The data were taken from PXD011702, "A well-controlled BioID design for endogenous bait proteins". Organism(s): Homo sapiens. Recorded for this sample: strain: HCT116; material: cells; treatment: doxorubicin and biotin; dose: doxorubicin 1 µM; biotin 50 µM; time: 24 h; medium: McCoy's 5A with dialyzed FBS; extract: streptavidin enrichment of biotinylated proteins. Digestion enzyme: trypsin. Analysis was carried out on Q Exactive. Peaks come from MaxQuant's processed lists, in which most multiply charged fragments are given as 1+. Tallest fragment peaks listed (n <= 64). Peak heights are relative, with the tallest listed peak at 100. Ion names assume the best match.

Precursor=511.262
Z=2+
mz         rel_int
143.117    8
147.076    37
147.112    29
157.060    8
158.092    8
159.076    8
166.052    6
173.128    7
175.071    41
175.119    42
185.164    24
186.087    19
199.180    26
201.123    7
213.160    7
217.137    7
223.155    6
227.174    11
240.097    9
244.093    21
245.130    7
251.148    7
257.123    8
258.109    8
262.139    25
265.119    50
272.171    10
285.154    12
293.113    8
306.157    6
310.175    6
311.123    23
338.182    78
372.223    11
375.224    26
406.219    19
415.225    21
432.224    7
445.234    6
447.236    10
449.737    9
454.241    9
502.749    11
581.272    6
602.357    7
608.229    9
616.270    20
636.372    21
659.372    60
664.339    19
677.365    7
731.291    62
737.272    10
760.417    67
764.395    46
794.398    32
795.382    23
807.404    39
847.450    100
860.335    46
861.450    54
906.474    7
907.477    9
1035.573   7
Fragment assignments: 147.112 = y1; 262.139 = y2; 375.224 = y3; 659.372 = y6; 760.417 = y7; 847.450 = y8; 175.071 = b2; 415.225 = y8-H2O++; 157.060 = b2-H2O; 244.093 = b3-H2O; 147.076 = a2; 502.749 = parent-NH3++; 285.154 = internal GNL
Assignment: SSSTGNLLDK (99%)
Modifications: none
Calculated mass: 1020.5088 Da
Cleavages seen: 6 of 9
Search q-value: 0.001
Source protein: BAR/IMD domain-containing adapter protein 2 (BAIAP2, Q9UQB8)
Position in protein: 452-461
Protein's organism: Homo sapiens
Precursor neutral mass: 1020.509 Da
Stretches of unproven order: G5-L7